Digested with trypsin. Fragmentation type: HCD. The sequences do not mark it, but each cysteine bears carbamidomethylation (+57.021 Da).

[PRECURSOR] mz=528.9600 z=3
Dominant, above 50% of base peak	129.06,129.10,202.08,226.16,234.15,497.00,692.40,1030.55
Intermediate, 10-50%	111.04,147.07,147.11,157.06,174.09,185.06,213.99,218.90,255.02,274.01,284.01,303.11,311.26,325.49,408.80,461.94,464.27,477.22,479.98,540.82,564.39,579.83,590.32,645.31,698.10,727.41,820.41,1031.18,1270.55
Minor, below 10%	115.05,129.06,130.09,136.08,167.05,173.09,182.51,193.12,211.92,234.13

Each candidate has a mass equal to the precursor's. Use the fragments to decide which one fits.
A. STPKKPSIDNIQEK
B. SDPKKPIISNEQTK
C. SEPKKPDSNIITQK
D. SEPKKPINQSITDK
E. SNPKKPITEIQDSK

It's E: SNPKKPITEIQDSK. b and y ions that find a matching peak: 1 for A, 1 for B, 1 for C, 1 for D and 8 for E.

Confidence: very strong
Labelled peaks: y_1-H2O+ (129.10) | y_1-NH3+ (130.09) | y_1+ (147.11) | a_2+ (174.09) | b_2-NH3+ (185.06) | b_2+ (202.08) | y_2+ (234.15) | y_12+++ (461.94) | int. PKKPI (564.39) | y_10++ (579.83) | y_5+ (590.32) | y_12++ (692.40) | y_7+ (820.41) | y_9+ (1030.55)